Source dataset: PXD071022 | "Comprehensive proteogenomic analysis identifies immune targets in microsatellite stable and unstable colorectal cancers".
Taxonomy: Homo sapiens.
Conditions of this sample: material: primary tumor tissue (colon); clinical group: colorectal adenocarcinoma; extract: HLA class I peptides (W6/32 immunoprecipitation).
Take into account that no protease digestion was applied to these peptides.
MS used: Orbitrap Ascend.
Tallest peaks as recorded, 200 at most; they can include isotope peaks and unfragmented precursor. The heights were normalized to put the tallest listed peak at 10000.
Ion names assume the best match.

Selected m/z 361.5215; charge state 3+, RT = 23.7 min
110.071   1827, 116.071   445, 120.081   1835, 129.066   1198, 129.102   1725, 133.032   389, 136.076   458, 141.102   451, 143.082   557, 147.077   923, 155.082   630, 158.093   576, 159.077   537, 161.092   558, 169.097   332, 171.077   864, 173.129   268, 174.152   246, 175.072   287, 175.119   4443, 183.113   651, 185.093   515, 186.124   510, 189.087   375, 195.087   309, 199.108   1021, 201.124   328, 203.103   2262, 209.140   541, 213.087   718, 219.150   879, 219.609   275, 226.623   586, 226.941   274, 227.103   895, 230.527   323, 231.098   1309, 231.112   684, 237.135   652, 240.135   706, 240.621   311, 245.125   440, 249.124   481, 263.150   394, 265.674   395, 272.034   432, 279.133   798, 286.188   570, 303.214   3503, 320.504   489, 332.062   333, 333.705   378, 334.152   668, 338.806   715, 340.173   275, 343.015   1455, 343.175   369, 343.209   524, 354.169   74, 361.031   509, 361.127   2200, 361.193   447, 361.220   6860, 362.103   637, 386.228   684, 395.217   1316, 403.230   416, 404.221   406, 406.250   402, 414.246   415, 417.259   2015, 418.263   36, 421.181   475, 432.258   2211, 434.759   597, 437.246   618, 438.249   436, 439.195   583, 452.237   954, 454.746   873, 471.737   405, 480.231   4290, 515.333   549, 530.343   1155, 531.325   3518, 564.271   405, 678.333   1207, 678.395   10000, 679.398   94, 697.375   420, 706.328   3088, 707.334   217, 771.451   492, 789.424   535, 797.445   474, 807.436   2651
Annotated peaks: 120.081 Imm-F | 147.077 a2+ | 158.093 y1-NH3+ | 175.072 b2+ | 175.119 y1+ | 286.188 y2-NH3+ | 303.214 y2+ | 395.217 y6-H2O++ | 404.221 y6++ | 414.246 y3-H2O+ | 432.258 y3+ | 454.746 y7++ | 531.325 y4+ | 678.395 y5+ | 679.398 y5+ 13C | 789.424 y6-H2O+ | 807.436 y6+
Top candidate: SSTEFVEKR - 99%
PTMs: none
Elemental formula: C46H75N13O17
Calculated mass: 1081.5404 Da
Matched intensity: 35%
Bonds covered: 7 of 8
Protein match: Sorting nexin-2 (SNX2, O60749)
Protein positions: 227-235
Protein's organism: Homo sapiens
Order not shown by the fragments: none